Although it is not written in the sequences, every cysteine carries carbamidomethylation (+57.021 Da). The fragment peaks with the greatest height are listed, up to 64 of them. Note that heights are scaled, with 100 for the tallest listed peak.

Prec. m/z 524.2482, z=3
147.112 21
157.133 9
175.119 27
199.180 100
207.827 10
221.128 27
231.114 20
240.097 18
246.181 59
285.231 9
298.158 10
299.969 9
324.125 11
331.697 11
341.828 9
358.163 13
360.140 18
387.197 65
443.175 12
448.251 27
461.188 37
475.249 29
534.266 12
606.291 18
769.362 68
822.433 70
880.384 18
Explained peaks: 147.112 [y1]; 246.181 [y2]; 475.249 [y4]; 606.291 [y5]; 769.362 [y6]; 461.188 [b4]; 880.384 [y7-H2O]; 443.175 [b4-H2O]; 358.163 [internal EEV]; 360.140 [internal TEE]
Likeliest peptide: TTEEVIEYMNDVK (0.99)
Modifications: none
Chemical formula: C67H107N15O26S
Theoretical neutral mass: 1569.7232 Da
Error: -0.3 ppm
Matched intensity: 40%
Cleavages seen: 6 of 12
From protein: Putative rRNA methyltransferase (CELE_H06I04.3, Q9N5N9)

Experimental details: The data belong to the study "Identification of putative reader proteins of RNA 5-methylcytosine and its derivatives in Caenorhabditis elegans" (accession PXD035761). Organism of origin: Caenorhabditis elegans. The sample: material: whole worm lysate, RNA bait pulldown; time: gravid adult; medium: NGM plates with E. coli HB101. Digestion: trypsin. The experiment used Q Exactive as its mass spectrometer. Fragment m/z values are singly charged equivalents where a charge could be assigned, and as recorded otherwise.